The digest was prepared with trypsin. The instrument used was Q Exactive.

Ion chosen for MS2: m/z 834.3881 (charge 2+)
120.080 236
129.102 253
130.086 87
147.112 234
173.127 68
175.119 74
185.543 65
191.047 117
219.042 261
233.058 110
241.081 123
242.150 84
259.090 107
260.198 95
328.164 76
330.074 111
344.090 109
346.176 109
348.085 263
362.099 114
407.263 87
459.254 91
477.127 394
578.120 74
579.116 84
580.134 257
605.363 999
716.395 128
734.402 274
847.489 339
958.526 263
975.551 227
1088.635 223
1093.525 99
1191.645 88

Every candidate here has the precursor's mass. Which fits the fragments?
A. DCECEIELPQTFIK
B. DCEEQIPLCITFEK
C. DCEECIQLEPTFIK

Choice C (DCEECIQLEPTFIK). The b and y ions that match come to 8 for A, 5 for B and 13 for C.

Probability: 99%
Fragment annotation: 147.112 y1 | 260.198 y2 | 407.263 y3 | 605.363 y5 | 734.402 y6 | 847.489 y7 | 975.551 y8 | 1088.635 y9 | 1191.645 y10 | 219.042 b2 | 348.085 b3 | 477.127 b4 | 580.134 b5 | 129.102 y1-H2O | 130.086 y1-NH3 | 716.395 y6-H2O | 958.526 y8-NH3 | 330.074 b3-H2O | 191.047 a2 | 233.058 int(CE) | 241.081 int(EE-H2O) | 242.150 int(IQ) | 259.090 int(EE) | 328.164 int(PTF-H2O) | 344.090 int(CEE-H2O) | 346.176 int(PTF) | 362.099 int(CEE) | 120.080 imm F